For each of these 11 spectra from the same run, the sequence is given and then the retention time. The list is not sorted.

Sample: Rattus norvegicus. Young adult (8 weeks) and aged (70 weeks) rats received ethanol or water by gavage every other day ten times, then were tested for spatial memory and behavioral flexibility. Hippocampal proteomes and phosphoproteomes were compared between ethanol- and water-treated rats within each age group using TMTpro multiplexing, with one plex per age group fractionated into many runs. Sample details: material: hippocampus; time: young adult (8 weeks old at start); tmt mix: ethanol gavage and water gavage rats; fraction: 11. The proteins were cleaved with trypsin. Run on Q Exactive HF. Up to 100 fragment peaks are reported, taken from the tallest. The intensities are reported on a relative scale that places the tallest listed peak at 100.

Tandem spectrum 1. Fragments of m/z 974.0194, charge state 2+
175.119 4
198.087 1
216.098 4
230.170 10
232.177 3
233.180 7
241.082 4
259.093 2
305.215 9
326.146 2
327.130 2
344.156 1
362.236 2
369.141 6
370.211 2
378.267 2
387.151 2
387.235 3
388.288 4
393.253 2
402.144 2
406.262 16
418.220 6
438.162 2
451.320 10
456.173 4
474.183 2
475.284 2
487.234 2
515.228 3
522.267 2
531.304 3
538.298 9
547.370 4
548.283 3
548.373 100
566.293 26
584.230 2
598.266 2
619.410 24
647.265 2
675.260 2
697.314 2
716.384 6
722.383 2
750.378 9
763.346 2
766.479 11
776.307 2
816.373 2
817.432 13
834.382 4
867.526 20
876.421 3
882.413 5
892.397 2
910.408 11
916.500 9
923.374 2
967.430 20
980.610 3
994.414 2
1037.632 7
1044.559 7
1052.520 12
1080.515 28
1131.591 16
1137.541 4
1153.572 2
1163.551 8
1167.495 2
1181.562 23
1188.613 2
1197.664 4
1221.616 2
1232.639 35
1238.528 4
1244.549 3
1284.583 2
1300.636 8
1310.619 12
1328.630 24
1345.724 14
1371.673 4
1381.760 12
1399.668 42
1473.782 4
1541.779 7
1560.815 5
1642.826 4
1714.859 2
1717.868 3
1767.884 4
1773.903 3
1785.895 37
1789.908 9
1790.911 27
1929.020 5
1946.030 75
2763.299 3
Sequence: [TMTpro]-TC[Carbamidomethyl]PSC[Carbamidomethyl]GITFAPK[TMTpro]
Probability: 99%
Could also be: none in contention
Fragment assignments:
305.22  whole tag
378.27  a(1)
402.14  internal PSC[Carbamidomethyl]G
406.26  b(1)
451.32  y(1)
515.23  internal PSC[Carbamidomethyl]GI
538.30  a(2)
548.28  b(2)-H2O
548.37  y(2)
566.29  b(2)
619.41  y(3)
722.38  a(4)
750.38  b(4)
766.48  y(4)
867.53  y(5)
882.41  a(5)
892.40  b(5)-H2O
910.41  b(5)
967.43  b(6)
980.61  y(6)
1037.63  y(7)
1052.52  a(7)
1080.52  b(7)
1153.57  a(8)
1163.55  b(8)-H2O
1181.56  b(8)
1197.66  y(8)
1300.64  a(9)
1310.62  b(9)-H2O
1328.63  b(9)
1371.67  a(10)
1399.67  b(10)
1541.78  y(11)
Retention time: 64.6 min

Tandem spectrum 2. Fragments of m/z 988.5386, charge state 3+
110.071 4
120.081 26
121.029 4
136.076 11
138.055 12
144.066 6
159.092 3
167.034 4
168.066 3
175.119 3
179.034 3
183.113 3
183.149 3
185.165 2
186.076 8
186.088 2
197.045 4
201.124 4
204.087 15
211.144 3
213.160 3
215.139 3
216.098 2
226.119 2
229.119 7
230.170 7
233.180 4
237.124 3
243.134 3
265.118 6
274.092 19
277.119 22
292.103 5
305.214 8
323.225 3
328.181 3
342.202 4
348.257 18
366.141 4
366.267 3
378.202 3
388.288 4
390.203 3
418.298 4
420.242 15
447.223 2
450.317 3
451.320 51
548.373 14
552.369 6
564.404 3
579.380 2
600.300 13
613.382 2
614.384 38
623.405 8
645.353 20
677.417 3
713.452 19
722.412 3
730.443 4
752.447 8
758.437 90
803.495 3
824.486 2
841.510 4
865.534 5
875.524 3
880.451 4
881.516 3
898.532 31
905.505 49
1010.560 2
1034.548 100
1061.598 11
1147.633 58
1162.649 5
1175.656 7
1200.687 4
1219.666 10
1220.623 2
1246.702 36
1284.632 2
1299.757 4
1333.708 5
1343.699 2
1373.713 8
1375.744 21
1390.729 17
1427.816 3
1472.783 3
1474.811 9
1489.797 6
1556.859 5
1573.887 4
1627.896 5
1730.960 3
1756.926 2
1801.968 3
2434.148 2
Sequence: [TMTpro]-DPAGIFELVEVVGNGTYGQVYK[TMTpro]
Probability: 99%
Could also be: none in contention
Fragment assignments:
120.08  imm F
136.08  imm Y
185.17  internal LV-CO
186.09  internal GQ
201.12  internal VE-CO
213.16  internal LV
215.14  internal EL-CO
226.12  internal PAG
229.12  internal VE
237.12  internal TY-CO
243.13  internal EL
265.12  internal TY
277.12  internal FE
305.21  whole tag
342.20  internal ELV
390.20  internal IFE
420.24  b(1)
447.22  internal GIFE
451.32  y(1)
614.38  y(2)
645.35  b(4)
713.45  y(3)
730.44  a(5)
758.44  b(5)
824.49  y(4)-NH3
841.51  y(4)
898.53  y(5)
905.51  b(6)
1034.55  b(7)
1061.60  y(6)
1147.63  b(8)
1162.65  y(7)
1219.67  y(8)
1246.70  b(9)
1333.71  y(9)
1373.71  y(10)-NH3
1375.74  b(10)
1390.73  y(10)
1472.78  y(11)-NH3
1474.81  b(11)
1489.80  y(11)
1573.89  b(12)
1801.97  b(15)
Retention time: 105.3 min

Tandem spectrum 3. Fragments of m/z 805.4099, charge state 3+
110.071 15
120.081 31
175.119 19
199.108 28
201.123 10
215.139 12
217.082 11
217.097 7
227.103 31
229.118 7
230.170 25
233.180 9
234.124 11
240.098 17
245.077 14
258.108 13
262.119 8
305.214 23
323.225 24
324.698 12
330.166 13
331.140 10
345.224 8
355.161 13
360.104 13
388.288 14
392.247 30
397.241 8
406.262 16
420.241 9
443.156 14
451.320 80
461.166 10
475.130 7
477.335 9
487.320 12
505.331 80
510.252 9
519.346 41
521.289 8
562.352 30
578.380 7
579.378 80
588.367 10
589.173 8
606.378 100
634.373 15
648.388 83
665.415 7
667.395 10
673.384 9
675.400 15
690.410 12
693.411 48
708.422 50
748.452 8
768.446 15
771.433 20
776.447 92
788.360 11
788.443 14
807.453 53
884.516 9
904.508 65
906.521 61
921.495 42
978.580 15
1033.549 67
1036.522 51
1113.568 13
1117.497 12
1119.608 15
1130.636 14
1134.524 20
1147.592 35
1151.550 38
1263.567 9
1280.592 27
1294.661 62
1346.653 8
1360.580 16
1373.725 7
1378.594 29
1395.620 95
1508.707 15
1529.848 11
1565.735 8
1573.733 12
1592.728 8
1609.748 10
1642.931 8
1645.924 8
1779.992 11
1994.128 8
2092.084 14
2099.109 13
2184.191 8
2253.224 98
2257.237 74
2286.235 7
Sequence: [TMTpro]-SITSNNDDEDLTPEQK[TMTpro]
Probability: 99%
Could also be: none in contention
Fragment assignments:
199.11  internal TP
201.12  internal DL-CO
215.14  internal IT
217.08  internal DE-CO
227.10  internal PE
229.12  internal DL
240.10  internal EQ-H2O
245.08  internal DE
258.11  internal EQ
305.21  whole tag
330.17  internal DLT
355.16  internal PEQ
360.10  internal DDE
392.25  b(1)
451.32  y(1)
475.13  internal DDED
477.34  a(2)
487.32  b(2)-H2O
505.33  b(2)
562.35  y(2)-NH3
578.38  a(3)
579.38  y(2)
588.37  b(3)-H2O
606.38  b(3)
665.42  a(4)
675.40  b(4)-H2O
690.41  y(3)-H2O
693.41  b(4)
708.42  y(3)
788.44  y(4)-NH3
807.45  b(5)
906.52  y(5)
921.50  b(6)
1036.52  b(7)
1134.52  b(8)-NH3
1151.55  b(8)
1263.57  b(9)-NH3
1280.59  b(9)
1378.59  b(10)-NH3
1395.62  b(10)
1508.71  b(11)
1592.73  b(12)-NH3
1609.75  b(12)
Retention time: 55.1 min

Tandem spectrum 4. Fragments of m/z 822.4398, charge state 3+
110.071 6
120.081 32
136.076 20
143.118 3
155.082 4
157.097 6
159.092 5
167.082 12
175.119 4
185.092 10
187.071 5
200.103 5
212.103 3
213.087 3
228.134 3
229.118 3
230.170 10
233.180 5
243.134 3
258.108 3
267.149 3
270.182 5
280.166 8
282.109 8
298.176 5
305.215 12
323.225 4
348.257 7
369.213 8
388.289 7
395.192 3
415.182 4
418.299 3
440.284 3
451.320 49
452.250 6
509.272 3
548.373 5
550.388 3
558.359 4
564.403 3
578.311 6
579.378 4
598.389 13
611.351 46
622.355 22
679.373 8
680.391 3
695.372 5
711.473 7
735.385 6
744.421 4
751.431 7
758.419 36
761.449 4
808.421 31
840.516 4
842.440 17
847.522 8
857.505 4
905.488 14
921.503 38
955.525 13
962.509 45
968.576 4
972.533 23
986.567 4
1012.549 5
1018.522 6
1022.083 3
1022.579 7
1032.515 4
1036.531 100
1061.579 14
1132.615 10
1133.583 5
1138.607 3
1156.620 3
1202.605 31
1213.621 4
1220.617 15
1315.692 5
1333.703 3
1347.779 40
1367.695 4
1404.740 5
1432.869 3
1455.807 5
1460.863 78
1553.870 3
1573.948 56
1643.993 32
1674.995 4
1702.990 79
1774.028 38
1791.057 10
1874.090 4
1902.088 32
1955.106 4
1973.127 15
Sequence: [TMTpro]-M[Oxidation]GIGELDPSIAVGFFC[Carbamidomethyl]K[TMTpro]
Probability: 99%
Could also be: none in contention
Fragment assignments:
120.08  imm F
157.10  internal VG
167.08  internal PS-H2O
185.09  internal PS
187.07  internal GE
213.09  internal DP
228.13  internal GIG
229.12  internal LD
243.13  internal EL
280.17  internal PSI-H2O
298.18  internal PSI
305.22  whole tag
369.21  internal PSIA
415.18  internal GELD
451.32  y(1)
452.25  b(1)
509.27  b(2)
558.36  b(3)-CH4SO
611.35  y(2)
622.36  b(3)
679.37  b(4)
744.42  b(5)-CH4SO
758.42  y(3)
808.42  b(5)
857.51  b(6)-CH4SO
905.49  y(4)
921.50  b(6)
962.51  y(5)
972.53  b(7)-CH4SO
1018.52  b(7)-H2O
1036.53  b(7)
1061.58  y(6)
1132.62  y(7)
1133.58  b(8)
1156.62  b(9)-CH4SO
1202.61  b(9)-H2O
1220.62  b(9)
1315.69  b(10)-H2O
1333.70  b(10)
1404.74  b(11)
Retention time: 98.4 min

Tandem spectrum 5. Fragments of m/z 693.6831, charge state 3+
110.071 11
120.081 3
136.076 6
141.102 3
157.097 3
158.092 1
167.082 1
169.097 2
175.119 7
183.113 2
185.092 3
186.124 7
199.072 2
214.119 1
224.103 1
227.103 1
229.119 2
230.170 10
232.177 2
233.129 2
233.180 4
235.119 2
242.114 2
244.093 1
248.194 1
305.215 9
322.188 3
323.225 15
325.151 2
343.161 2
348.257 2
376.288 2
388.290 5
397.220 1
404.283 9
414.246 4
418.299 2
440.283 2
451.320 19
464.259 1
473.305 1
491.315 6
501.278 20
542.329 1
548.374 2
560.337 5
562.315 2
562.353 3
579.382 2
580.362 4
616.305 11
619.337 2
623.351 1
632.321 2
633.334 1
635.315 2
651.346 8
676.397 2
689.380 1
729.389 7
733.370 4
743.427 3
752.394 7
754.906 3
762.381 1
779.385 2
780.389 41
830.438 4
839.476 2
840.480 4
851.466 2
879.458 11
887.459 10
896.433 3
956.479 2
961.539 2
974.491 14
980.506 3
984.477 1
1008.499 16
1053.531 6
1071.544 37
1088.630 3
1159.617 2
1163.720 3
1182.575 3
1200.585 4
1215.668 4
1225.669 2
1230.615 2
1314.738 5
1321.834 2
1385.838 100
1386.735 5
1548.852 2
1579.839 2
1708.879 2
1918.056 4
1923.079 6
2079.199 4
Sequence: [TMTpro]-VSC[Carbamidomethyl]EVEPSGTIDSPAAR
Probability: 99%
Could also be: none in contention
Fragment assignments:
141.10  internal PA-CO
157.10  internal PS-CO
158.09  y(1)-NH3
167.08  internal PS-H2O
169.10  internal PA
175.12  y(1)
185.09  internal PS
224.10  internal PSG-H2O
227.10  internal EP
229.12  internal EV
242.11  internal PSG
305.22  whole tag
343.16  internal PSGT
376.29  a(1)
397.22  y(4)-NH3
404.28  b(1)
414.25  y(4)
473.31  b(2)-H2O
491.32  b(2)
501.28  y(5)
616.31  y(6)
623.35  a(3)
633.33  b(3)-H2O
651.35  b(3)
729.39  y(7)
752.39  a(4)
762.38  b(4)-H2O
780.39  b(4)
830.44  y(8)
851.47  a(5)
879.46  b(5)
887.46  y(9)
956.48  y(10)-H2O
974.49  y(10)
980.51  a(6)
1008.50  b(6)
1053.53  y(11)-H2O
1071.54  y(11)
1182.58  y(12)-H2O
1200.59  y(12)
Retention time: 53.2 min

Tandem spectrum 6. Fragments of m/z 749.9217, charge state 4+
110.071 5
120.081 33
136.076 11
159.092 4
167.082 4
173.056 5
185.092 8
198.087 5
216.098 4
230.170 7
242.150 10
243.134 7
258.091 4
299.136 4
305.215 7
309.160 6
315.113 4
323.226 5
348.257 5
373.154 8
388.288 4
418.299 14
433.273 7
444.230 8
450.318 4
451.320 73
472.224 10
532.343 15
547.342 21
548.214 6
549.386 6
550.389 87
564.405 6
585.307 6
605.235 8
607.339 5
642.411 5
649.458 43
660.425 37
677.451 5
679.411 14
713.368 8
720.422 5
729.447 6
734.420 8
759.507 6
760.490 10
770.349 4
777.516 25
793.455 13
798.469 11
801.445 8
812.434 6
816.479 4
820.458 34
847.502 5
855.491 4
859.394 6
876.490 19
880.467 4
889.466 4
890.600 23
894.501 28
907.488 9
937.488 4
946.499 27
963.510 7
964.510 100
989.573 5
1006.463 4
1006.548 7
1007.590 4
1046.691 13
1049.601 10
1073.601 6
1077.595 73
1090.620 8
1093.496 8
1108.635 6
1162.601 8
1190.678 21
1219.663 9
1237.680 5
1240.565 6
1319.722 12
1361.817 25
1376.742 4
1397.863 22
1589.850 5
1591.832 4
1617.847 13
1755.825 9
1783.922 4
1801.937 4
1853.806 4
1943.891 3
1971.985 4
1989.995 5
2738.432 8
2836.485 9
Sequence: [TMTpro]-IELC[Carbamidomethyl]SGLLEGGTTPSMGVLQVVK[TMTpro]
Probability: 99%
Could also be: none in contention
Fragment assignments:
167.08  internal PS-H2O
185.09  internal PS
198.09  internal GGT-H2O
216.10  internal GGT
242.15  internal LQ
243.13  internal EL
305.22  whole tag
373.15  internal PSMG
418.30  b(1)
451.32  y(1)
472.22  internal PSMGV
547.34  b(2)
550.39  y(2)
585.31  internal PSMGVL
642.41  b(3)-H2O
649.46  y(3)
660.43  b(3)
759.51  y(4)-H2O
760.49  y(4)-NH3
777.52  y(4)
820.46  b(4)
890.60  y(5)
907.49  b(5)
946.50  b(6)-H2O
964.51  b(6)
1046.69  y(7)
1049.60  a(7)
1077.60  b(7)
1190.68  b(8)
1319.72  b(9)
1361.82  y(10)
1376.74  b(10)
1617.85  b(13)-H2O
1801.94  b(15)-H2O
1990.00  b(17)-H2O
Retention time: 99.2 min

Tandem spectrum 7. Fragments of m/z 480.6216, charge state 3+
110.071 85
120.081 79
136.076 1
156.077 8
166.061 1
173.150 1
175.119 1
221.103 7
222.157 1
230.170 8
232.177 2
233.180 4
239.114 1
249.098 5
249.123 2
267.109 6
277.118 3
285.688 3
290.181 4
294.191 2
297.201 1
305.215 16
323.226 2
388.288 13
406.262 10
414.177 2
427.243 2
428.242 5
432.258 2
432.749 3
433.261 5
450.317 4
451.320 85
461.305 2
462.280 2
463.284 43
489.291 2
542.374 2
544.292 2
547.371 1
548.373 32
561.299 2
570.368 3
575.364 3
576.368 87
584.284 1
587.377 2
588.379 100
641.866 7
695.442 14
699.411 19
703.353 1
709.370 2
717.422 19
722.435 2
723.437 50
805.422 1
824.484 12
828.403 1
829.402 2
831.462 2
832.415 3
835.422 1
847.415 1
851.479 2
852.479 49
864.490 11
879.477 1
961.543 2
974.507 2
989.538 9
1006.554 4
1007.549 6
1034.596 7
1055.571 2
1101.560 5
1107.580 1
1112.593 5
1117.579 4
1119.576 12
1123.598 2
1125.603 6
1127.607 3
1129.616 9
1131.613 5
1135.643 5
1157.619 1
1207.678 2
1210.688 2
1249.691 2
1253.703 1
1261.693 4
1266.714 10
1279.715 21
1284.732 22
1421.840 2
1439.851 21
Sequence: [TMTpro]-TGLFEHK[TMTpro]
Probability: 99%
Could also be: none in contention
Fragment assignments:
110.07  imm H
120.08  imm F
239.11  internal EH-CO
249.10  internal EH-H2O
249.12  internal FE-CO
267.11  internal EH
277.12  internal FE
305.22  whole tag
406.26  b(1)
414.18  internal FEH
432.75  y(4)^2+
451.32  y(1)
463.28  b(2)
489.29  y(5)^2+
548.37  a(3)
570.37  y(2)-H2O
576.37  b(3)
588.38  y(2)
695.44  a(4)
699.41  y(3)-H2O
717.42  y(3)
723.44  b(4)
824.48  a(5)
852.48  b(5)
864.49  y(4)
961.54  a(6)
989.54  b(6)
1034.60  y(6)
1439.85  prec
Retention time: 47.6 min

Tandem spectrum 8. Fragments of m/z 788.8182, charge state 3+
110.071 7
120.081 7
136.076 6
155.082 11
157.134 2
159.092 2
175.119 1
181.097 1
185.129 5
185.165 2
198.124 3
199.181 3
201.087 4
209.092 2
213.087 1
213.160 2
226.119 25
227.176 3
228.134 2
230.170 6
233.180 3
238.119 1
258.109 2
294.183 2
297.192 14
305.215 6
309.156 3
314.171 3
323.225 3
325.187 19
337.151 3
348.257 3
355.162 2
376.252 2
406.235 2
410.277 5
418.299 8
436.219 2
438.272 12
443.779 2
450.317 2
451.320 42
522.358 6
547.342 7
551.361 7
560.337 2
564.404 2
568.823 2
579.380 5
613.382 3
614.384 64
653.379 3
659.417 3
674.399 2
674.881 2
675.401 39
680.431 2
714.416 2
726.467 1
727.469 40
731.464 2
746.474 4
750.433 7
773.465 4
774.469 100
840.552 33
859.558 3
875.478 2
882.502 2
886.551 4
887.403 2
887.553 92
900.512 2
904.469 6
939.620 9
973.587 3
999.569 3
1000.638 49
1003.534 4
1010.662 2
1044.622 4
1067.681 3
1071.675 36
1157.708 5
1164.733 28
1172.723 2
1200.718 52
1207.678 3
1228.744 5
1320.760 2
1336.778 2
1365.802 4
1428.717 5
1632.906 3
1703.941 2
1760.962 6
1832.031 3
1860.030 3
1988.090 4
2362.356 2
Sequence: [TMTpro]-IEQVILAEPGAVLLYK[TMTpro]
Probability: 99%
Could also be: none in contention
Fragment assignments:
136.08  imm Y
155.08  internal PG
157.13  internal LA-CO
185.13  internal LA
185.17  internal VI-CO
199.18  internal IL-CO
201.09  internal AE
213.16  internal VI
226.12  internal PGA
227.18  internal IL
228.13  internal QV
258.11  internal EQ
305.22  whole tag
314.17  internal LAE
325.19  internal PGAV
355.16  internal AEPG
418.30  b(1)
438.27  internal PGAVL
451.32  y(1)
547.34  b(2)
614.38  y(2)
674.40  y(10)-NH3^2+
675.40  b(3)
727.47  y(3)
746.47  a(4)
774.47  b(4)
840.55  y(4)
859.56  a(5)
887.55  b(5)
939.62  y(5)
1000.64  b(6)
1010.66  y(6)
1067.68  y(7)
1071.68  b(7)
1164.73  y(8)
1172.72  a(8)
1200.72  b(8)
1336.78  b(10)-H2O
Retention time: 100.7 min

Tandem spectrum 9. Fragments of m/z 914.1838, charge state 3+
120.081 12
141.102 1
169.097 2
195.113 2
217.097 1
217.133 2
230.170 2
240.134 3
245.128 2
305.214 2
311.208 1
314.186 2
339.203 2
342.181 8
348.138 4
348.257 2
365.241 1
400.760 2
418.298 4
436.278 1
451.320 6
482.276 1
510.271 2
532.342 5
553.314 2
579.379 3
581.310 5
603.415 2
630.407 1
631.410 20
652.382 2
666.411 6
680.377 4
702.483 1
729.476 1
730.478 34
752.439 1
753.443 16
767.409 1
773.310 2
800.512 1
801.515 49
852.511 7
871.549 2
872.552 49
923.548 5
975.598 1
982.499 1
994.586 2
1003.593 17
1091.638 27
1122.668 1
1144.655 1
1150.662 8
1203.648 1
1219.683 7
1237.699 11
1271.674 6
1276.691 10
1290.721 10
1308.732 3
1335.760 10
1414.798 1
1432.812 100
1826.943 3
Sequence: [TMTpro]-INVVAAMFSAPPFPAAVSSQK[TMTpro]
Probability: 99%
Could also be: none in contention
Fragment assignments:
120.08  imm F
141.10  internal AP-CO
169.10  internal AP
195.11  internal PP
217.13  internal PF-CO
240.13  internal PAA
245.13  internal PF
305.21  whole tag
339.20  internal PAAV
342.18  internal PPF
418.30  b(1)
451.32  y(1)
510.27  internal PPFPA
532.34  b(2)
579.38  y(2)
581.31  internal PPFPAA
603.42  a(3)
631.41  b(3)
666.41  y(3)
702.48  a(4)
730.48  b(4)
753.44  y(4)
801.52  b(5)
852.51  y(5)
872.55  b(6)
923.55  y(6)
975.60  a(7)
994.59  y(7)
1003.59  b(7)
1091.64  y(8)
1122.67  a(8)
1150.66  b(8)
1219.68  b(9)-H2O
1237.70  b(9)
1290.72  b(10)-H2O
1308.73  b(10)
1335.76  y(10)
1414.80  y(11)-H2O
1432.81  y(11)
Retention time: 102.8 min

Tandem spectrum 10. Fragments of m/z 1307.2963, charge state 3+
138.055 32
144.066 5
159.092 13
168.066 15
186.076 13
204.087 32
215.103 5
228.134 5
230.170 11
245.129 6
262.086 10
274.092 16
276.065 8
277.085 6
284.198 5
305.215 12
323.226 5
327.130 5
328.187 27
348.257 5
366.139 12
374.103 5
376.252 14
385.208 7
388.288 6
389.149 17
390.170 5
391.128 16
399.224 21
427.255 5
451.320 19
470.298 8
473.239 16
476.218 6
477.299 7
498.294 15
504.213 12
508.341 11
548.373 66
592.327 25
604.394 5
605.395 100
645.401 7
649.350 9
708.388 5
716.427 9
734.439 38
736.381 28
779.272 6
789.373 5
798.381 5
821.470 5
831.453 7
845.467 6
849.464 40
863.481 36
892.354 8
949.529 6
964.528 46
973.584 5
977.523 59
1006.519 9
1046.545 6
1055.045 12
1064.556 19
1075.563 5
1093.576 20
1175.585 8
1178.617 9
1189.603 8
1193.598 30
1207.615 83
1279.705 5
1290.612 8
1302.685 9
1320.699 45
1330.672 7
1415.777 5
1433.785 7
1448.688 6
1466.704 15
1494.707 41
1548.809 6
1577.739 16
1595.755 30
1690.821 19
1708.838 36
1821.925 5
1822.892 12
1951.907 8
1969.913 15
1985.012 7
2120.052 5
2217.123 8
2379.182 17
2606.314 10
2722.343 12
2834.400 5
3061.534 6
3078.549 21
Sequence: [TMTpro]-ATDGSLQSEDWTLNM[Oxidation]EIC[Carbamidomethyl]DIINETEEGPK[TMTpro]
Probability: 99%
Could also be: none in contention
Fragment assignments:
159.09  imm W
228.13  internal LN
262.09  internal NM[Oxidation]
276.07  internal C[Carbamidomethyl]D
277.09  internal M[Oxidation]E
305.22  whole tag
348.26  a(1)
376.25  b(1)
389.15  internal IC[Carbamidomethyl]D
390.17  internal M[Oxidation]EI
391.13  internal NM[Oxidation]E
451.32  y(1)
476.22  internal TLNM[Oxidation]
477.30  b(2)
504.21  internal LNM[Oxidation]E
548.37  y(2)
592.33  b(3)
605.40  y(3)
649.35  b(4)
708.39  y(10)-H2O^2+
716.43  y(4)-H2O
734.44  y(4)
736.38  b(5)
821.47  a(6)
831.45  b(6)-H2O
845.47  y(5)-H2O
849.46  b(6)
863.48  y(5)
949.53  a(7)
964.53  y(6)
977.52  b(7)
1046.55  b(8)-H2O
1064.56  b(8)
1075.56  y(7)-H2O
1093.58  y(7)
1175.59  b(9)-H2O
1189.60  y(8)-H2O
1193.60  b(9)
1207.62  y(8)
1290.61  b(10)-H2O
1302.69  y(9)-H2O
1320.70  y(9)
1415.78  y(10)-H2O
1433.79  y(10)
1466.70  a(11)
1494.71  b(11)
1548.81  y(11)
1577.74  b(12)-H2O
1595.76  b(12)
1690.82  b(13)-H2O
1708.84  b(13)
1821.93  y(13)
1822.89  b(14)
1951.91  b(15)-H2O
1969.91  b(15)
Retention time: 103.2 min

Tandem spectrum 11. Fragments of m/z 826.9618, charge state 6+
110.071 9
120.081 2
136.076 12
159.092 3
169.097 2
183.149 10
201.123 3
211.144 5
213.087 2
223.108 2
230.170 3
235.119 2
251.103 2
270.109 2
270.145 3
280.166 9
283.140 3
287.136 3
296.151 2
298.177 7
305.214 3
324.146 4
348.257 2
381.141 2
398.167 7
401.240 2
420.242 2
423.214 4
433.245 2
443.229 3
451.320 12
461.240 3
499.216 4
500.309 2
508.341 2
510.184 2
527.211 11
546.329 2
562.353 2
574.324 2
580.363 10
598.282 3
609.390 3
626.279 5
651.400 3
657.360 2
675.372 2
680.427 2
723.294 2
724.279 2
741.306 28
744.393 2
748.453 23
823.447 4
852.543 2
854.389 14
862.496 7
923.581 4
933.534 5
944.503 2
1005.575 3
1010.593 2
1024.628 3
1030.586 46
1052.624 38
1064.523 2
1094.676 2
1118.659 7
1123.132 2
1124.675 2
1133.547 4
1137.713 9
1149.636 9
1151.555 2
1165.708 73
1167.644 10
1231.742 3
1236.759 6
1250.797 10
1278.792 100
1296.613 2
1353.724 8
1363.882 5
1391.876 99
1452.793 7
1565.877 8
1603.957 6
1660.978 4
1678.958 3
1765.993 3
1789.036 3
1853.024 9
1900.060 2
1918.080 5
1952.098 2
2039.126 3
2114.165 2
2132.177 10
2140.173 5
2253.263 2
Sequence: [TMTpro]-DK[TMTpro]AELILPNGQEVDIPISYLTSVSSLIVWHPANPAEK[TMTpro]
Probability: 99%
Could also be: none in contention
Fragment assignments:
110.07  imm H
136.08  imm Y
159.09  imm W
169.10  internal PA
183.15  internal LP-CO
201.12  internal IS
211.14  internal LP
223.11  internal SY-CO
235.12  internal HP
251.10  internal SY
280.17  internal PIS-H2O
283.14  internal PAN
296.15  internal WH-CO
298.18  internal PIS
305.21  whole tag
324.15  internal WH
401.24  internal LTSV
420.24  b(1)
423.21  internal VWH
451.32  y(1)
461.24  internal PISY
562.35  y(2)-H2O
574.32  internal PISYL
580.36  y(2)
651.40  y(3)
675.37  internal PISYLT
748.45  y(4)
852.54  b(2)
862.50  y(5)
923.58  b(3)
933.53  y(6)
1024.63  a(4)
1030.59  y(7)
1052.62  b(4)
1137.71  a(5)
1149.64  y(8)-H2O
1165.71  b(5)
1167.64  y(8)
1250.80  a(6)
1278.79  b(6)
1353.72  y(9)
1363.88  a(7)
1391.88  b(7)
1452.79  y(10)
1565.88  y(11)
1678.96  y(12)
1765.99  y(13)
1853.02  y(14)
1900.06  b(12)-NH3
1952.10  y(15)
2039.13  y(16)
2114.17  b(14)-NH3
2140.17  y(17)
2253.26  y(18)
Retention time: 104.0 min